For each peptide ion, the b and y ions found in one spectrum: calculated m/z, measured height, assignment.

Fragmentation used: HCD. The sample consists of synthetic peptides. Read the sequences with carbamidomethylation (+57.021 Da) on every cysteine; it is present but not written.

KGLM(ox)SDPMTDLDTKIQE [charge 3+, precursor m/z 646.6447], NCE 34
148.060 58 y1
276.119 11 y2
299.208 4 b3
324.655 11 b6++
373.181 18 b7++
389.203 8 y3
446.243 9 b4
489.225 6 b9++
517.298 11 y4
533.275 8 b5
618.346 28 y5
648.302 100 b6
733.373 38 y6
745.355 37 b7
846.457 16 y7
876.395 37 b8
961.484 10 y8
977.443 5 b9
1062.531 8 y9
1092.470 25 b10

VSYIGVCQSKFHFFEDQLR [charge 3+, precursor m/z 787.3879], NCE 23
175.119 2 y1
187.108 5 b2
350.171 17 b3
416.262 8 y3
463.255 10 b4
520.277 5 b5
546.267 6 y8++
619.345 4 b6
619.801 3 y9++
660.331 4 y5
703.848 16 b12++
727.365 5 y11++
777.382 16 b13++
779.376 2 b7
791.394 6 y12++
807.400 12 y6
850.916 4 b14++
871.409 33 y13++
920.944 10 y14++
949.454 100 y15++
954.468 11 y7
972.951 7 b16++
1005.996 22 y16++
1087.528 10 y17++
1091.527 3 y8
1093.522 2 b18++
1131.044 7 y18++
1269.630 1 b11

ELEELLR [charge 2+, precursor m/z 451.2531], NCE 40
175.119 100 y1
243.134 16 b2
288.203 52 y2
372.177 15 b3
401.287 59 y3
530.330 63 y4
659.372 73 y5
772.456 2 y6

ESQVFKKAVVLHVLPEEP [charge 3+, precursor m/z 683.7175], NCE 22
116.071 14 y1
245.113 1 y2
374.156 2 y3
471.209 3 y4
591.277 1 b5
683.361 100 y6
733.430 1 b13++
789.972 12 b14++
838.498 3 b15++
903.020 7 b16++
967.541 29 b17++

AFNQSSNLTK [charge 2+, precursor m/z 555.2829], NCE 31
147.113 36 y1
219.113 45 b2
248.160 25 y2
333.156 11 b3
361.245 7 y3
446.230 14 y8++
461.214 5 b4
475.287 9 y4
519.764 8 y9++
562.320 32 y5
649.352 89 y6
777.410 37 y7
891.453 100 y8

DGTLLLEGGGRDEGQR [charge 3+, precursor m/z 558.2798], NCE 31
173.056 2 b2
175.119 6 y1
274.103 18 b3
360.199 4 y3
387.187 4 b4
409.199 1 y7++
437.710 2 y8++
466.221 25 y9++
489.242 7 y4
500.271 3 b5
530.742 34 y10++
587.284 95 y11++
604.269 1 y5
613.356 1 b6
643.826 100 y12++
700.368 44 y13++
779.403 2 y15++
799.420 1 b8
931.434 1 y9

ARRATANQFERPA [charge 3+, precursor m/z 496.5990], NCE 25
187.108 100 y2
192.627 14 b3++
314.188 14 b6++
343.209 46 y3
371.209 41 b7++
435.239 77 b8++
472.251 80 y4
508.773 41 b9++
573.294 90 b10++
619.320 99 y5
630.826 14 y11++
651.345 41 b11++
747.378 31 y6

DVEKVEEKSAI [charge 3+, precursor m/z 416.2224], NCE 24
132.102 33 y1
203.139 7 y2
215.103 17 b2
388.213 4 y7++
418.266 8 y4
452.261 18 y8++
516.782 100 y9++
547.309 13 y5
558.283 10 b10++
566.316 8 y10++
571.309 5 b5
676.351 15 y6
700.351 8 b6
775.420 17 y7

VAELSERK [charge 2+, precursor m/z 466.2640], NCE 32
147.113 37 y1
171.113 87 b2
300.155 32 b3
303.214 10 y2
316.690 12 y5++
381.211 23 y6++
416.730 63 y7++
432.257 5 y3
519.289 65 y4
632.373 80 y5
761.415 100 y6
832.452 71 y7

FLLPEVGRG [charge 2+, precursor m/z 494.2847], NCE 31
232.140 1 y2
261.160 44 b2
289.162 2 y3
307.666 32 y6++
364.208 4 y7++
374.244 1 b3
388.230 12 y4
517.273 10 y5
614.326 100 y6
727.410 25 y7
840.494 3 y8

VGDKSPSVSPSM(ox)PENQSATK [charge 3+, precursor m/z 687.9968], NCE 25
147.113 1 y1
157.097 2 b2
244.129 1 b5++
248.160 3 y2
272.124 2 b3
319.198 2 y3
336.172 1 b7++
385.706 2 b8++
400.219 2 b4
406.230 3 y4
429.222 7 b9++
437.717 32 y8++
477.748 4 b10++
487.251 5 b5
511.235 11 y9++
521.264 6 b11++
534.288 1 y5
554.751 1 y10++
584.304 1 b6
594.782 20 b12++
603.277 100 y11++
643.308 1 b13++
646.793 26 y12++
648.331 4 y6
671.336 4 b7
696.327 1 y13++
707.830 1 b14++
764.851 1 b15++
770.404 25 b8
777.374 2 y7
788.370 3 y15++
828.880 1 b16++
831.886 1 y16++
857.436 57 b9
872.396 1 b17++
874.427 87 y8
895.933 1 y17++
907.915 1 b18++
953.447 1 y18++
958.439 1 b19++
981.957 2 y19++
1021.462 6 y9
1041.521 5 b11
1108.494 5 y10
1188.557 9 b12
1205.547 8 y11
1292.579 1 y12